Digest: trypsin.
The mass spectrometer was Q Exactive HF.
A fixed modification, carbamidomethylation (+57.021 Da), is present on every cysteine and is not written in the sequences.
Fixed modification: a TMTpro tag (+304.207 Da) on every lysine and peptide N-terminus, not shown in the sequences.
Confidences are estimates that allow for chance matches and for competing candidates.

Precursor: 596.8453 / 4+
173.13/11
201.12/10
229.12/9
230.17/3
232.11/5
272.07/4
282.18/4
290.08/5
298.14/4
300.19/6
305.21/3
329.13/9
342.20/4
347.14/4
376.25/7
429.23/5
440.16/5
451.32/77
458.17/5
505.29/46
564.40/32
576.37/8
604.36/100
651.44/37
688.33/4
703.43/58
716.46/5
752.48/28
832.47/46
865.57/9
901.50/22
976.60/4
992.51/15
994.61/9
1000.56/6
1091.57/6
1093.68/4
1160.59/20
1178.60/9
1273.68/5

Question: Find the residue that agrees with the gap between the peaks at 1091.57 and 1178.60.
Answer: Taking the difference yields 87.03, in agreement with serine (S), residue mass 87.03.

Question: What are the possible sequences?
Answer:
* AEVVECVSLVELTSLK - near certain

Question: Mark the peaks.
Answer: 173.13 -> internal SL-28, 201.12 -> internal SL, 229.12 -> internal EV, 272.07 -> internal EC-18, 282.18 -> internal VSL-18, 290.08 -> internal EC, 300.19 -> internal VSL, 305.21 -> intact tag, 329.13 -> internal CVS-18, 342.20 -> internal LVE, 347.14 -> internal CVS, 376.25 -> b1, 429.23 -> internal SLVE, 451.32 -> y1, 505.29 -> b2, 564.40 -> y2, 576.37 -> a3, 604.36 -> b3, 651.44 -> y3, 703.43 -> b4, 752.48 -> y4, 832.47 -> b5, 865.57 -> y5, 976.60 -> y6-18, 992.51 -> b6, 994.61 -> y6, 1091.57 -> b7, 1093.68 -> y7, 1160.59 -> b8-18, 1178.60 -> b8, 1273.68 -> b9-18

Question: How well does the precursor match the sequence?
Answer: The calculated m/z is 596.8455, so the error is -0.4 ppm.

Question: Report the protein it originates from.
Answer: Adenine phosphoribosyltransferase (Aprt, P36972), residues 148 to 163 (not unique: other genes encoding it, 1).

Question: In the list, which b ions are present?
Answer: b1, b2, b3, b4, b5, b6, b7 and b8.